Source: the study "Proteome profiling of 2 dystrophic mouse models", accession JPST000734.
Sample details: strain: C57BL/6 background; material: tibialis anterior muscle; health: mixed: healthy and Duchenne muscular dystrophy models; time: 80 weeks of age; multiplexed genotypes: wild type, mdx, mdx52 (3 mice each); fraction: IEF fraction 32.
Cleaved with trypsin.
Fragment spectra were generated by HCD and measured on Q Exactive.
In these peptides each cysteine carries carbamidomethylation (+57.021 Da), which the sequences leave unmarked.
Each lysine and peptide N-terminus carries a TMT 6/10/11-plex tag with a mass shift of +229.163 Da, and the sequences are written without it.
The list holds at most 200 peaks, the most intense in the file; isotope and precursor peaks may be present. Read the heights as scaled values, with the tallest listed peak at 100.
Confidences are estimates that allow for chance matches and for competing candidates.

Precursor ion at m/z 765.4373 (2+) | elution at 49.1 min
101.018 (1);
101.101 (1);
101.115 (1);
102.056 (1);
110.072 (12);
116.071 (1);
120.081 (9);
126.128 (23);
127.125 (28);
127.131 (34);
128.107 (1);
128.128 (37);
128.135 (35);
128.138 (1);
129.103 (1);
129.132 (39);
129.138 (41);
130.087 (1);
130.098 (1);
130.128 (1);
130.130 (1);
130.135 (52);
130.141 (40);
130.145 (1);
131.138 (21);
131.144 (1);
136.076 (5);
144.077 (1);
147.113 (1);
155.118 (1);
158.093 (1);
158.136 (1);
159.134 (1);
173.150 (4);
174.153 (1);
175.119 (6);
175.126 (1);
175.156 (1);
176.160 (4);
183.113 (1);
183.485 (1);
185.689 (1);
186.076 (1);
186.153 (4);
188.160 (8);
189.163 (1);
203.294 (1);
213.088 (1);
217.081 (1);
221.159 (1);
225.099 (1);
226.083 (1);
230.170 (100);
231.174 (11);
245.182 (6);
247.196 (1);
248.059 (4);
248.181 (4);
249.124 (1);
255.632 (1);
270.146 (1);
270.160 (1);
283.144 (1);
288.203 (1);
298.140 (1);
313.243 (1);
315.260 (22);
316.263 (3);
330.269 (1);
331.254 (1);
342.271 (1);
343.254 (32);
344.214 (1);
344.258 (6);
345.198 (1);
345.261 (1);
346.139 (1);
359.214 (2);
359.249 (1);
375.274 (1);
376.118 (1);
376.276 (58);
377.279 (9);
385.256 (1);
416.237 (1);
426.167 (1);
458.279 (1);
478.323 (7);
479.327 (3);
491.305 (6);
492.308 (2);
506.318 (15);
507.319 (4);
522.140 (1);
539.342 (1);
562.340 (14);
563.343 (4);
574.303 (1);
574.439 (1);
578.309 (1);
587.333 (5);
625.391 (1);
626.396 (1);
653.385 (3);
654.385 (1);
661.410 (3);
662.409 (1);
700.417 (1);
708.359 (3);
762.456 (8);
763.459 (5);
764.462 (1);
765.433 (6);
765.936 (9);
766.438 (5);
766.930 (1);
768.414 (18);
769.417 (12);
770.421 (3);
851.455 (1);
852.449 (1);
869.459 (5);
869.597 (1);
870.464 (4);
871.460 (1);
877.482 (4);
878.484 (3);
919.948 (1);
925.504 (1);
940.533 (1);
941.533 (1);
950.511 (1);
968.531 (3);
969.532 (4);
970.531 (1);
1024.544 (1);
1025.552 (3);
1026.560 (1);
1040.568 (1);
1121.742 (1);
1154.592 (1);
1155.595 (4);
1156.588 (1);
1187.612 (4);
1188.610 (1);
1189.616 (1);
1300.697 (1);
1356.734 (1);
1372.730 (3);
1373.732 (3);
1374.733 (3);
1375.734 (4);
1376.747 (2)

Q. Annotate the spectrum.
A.
  120.081 imm(F)
  126.128 reporter
  127.125 reporter
  127.131 reporter
  128.128 reporter
  128.135 reporter
  128.138 reporter
  129.132 reporter
  129.138 reporter
  130.128 reporter
  130.130 reporter
  130.135 reporter
  130.141 reporter
  130.145 reporter
  131.138 reporter
  131.144 reporter
  136.076 imm(Y)
  217.081 DT internal
  230.170 intact tag
  231.174 intact tag isotope
  315.260 a1
  316.263 a1 isotope
  343.254 b1
  344.258 b1 isotope
  345.261 b1 2nd isotope
  359.249 y1-NH3
  376.276 y1
  377.279 y1 isotope
  426.167 YFD internal
  478.323 a2
  479.327 a2 isotope
  491.305 y2
  492.308 y2 isotope
  506.318 b2
  507.319 b2 isotope
  562.340 y3
  563.343 y3 isotope
  625.391 a3
  653.385 b3
  654.385 b3 isotope
  661.410 y4
  662.409 y4 isotope
  762.456 y5
  763.459 y5 isotope
  764.462 y5 2nd isotope
  765.433 precursor++
  765.936 precursor++ isotope
  766.438 precursor++ 2nd isotope
  768.414 b4
  769.417 b4 isotope
  770.421 b4 2nd isotope
  851.455 b5-H2O
  869.459 b5
  870.464 b5 isotope
  871.460 b5 2nd isotope
  877.482 y6
  878.484 y6 isotope
  940.533 a6
  941.533 a6 isotope
  950.511 b6-H2O
  968.531 b6
  1024.544 y7
  1154.592 b8
  1187.612 y8
  1188.610 y8 isotope
  1189.616 y8 2nd isotope

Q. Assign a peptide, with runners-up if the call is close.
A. LYFDTVADK
Confidence: 0.99